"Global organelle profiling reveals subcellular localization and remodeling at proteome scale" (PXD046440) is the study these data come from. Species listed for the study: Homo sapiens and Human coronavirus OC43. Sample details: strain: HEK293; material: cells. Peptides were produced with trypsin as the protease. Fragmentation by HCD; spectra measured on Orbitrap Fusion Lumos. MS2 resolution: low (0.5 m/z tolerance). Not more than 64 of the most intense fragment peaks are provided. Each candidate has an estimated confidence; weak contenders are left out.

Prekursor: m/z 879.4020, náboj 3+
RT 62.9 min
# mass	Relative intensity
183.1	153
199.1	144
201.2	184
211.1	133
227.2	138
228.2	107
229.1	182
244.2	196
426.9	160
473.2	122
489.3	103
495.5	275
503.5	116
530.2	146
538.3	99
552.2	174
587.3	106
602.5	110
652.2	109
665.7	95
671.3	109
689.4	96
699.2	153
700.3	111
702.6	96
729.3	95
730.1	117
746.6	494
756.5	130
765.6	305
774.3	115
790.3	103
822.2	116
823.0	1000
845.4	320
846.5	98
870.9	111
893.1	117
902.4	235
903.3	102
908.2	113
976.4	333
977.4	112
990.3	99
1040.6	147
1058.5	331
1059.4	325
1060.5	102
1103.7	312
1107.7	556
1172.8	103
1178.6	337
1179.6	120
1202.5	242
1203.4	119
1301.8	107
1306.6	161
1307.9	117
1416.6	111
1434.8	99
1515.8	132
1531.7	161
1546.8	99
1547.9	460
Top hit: NM[+15.9949]C[+57.0215]EHSNTLVQQAMMVSEELIR
Posterior probability: 0.98
Modifications: oxidation on M2 and carbamidomethylation on C3
Chemical formula: C106H178N32O38S4
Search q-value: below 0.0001
Organism: Homo sapiens
Residues the ladder does not order: N1-T8, S17-E18, L20-R22
Annotated peaks: 1107.7 y9 or y19(2+) | 746.6 y6 | 1178.6 y10 | 976.4 y8 | 845.4 y7 | 765.6 b13(2+) | 1202.5 b10 | 201.2 y3(2+) | 552.2 b9(2+) | 1306.6 y11 | 530.2 y4 | 756.5 b13-H2O(2+) | 1179.6 y10 isotope | 1203.4 b10 isotope | 730.1 b12(2+) | 977.4 y8 isotope | 990.3 b8 | 1434.8 y12 | 846.5 y7 isotope | 665.7 b11(2+)